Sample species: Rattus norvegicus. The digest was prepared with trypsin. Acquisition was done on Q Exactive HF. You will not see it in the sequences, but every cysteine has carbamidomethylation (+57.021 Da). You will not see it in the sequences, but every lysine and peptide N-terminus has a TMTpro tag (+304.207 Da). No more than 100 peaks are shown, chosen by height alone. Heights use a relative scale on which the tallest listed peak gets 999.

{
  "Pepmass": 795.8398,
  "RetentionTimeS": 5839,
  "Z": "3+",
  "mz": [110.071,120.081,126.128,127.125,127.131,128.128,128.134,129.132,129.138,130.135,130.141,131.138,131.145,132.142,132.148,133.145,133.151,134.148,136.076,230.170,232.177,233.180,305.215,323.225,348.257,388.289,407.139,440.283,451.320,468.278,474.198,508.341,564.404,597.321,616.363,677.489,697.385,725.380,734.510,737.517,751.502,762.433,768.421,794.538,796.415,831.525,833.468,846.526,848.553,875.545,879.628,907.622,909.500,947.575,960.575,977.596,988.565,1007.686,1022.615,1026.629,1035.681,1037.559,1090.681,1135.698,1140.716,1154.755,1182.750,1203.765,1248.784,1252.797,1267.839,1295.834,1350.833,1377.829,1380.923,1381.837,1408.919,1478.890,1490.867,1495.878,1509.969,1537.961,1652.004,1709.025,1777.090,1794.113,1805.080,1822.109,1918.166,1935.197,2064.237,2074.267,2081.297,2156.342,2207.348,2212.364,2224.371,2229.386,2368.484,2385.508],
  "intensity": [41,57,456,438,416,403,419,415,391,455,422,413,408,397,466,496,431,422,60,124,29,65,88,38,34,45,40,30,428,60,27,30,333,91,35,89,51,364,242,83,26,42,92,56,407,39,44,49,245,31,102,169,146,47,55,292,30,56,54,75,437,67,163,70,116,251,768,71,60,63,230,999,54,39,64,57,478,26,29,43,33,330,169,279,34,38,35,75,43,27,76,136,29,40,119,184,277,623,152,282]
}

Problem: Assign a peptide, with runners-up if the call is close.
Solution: KGIQFLIENGLLK, 99%

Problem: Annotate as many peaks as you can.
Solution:
ion	m/z
b(6)	1295.83
b(5)	1182.75
tag reporter	133.15
b(7)	1408.92
tag reporter	132.15
tag reporter	126.13
tag reporter	130.14
tag reporter	127.13
b(4)	1035.68
tag reporter	133.15
y(1)	451.32
tag reporter	130.14
tag reporter	134.15
tag reporter	128.13
tag reporter	127.13
tag reporter	129.13
tag reporter	131.14
tag reporter	131.15
tag reporter	128.13
tag reporter	132.14
tag reporter	129.14
y(2)	564.40
b(8)	1537.96
y(6)	977.60
precursor	2385.51
b(10)	1709.03
a(5)	1154.76
y(5)	848.55
y(4)	734.51
a(6)	1267.84
b(3)	907.62
b(9)	1652.00
y(7)	1090.68
a(3)	879.63
y(3)	677.49
tag ion	305.22
b(1)	737.52
b(11)	1822.11
y(8)	1203.77
a(7)	1380.92
imm(F)	120.08
a(4)	1007.69
y(6)-NH3	960.58
y(9)	1350.83
b(12)-NH3	1918.17
y(5)-NH3	831.53
a(11)	1794.11
b(11)-NH3	1805.08
a(8)	1509.97
b(12)	1935.20
y(10)	1478.89

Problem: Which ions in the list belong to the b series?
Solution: b1, b3, b4, b5, b6, b7, b8, b9, b10, b11 and b12.

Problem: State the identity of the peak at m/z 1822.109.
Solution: m/z 1822.109 is assigned as b(11), that is, the first 11 residues (KGIQFLIENGL), charge 1+.

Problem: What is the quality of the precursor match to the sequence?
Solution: The calculated value is m/z 795.8398, and the resulting error is 0.0 ppm.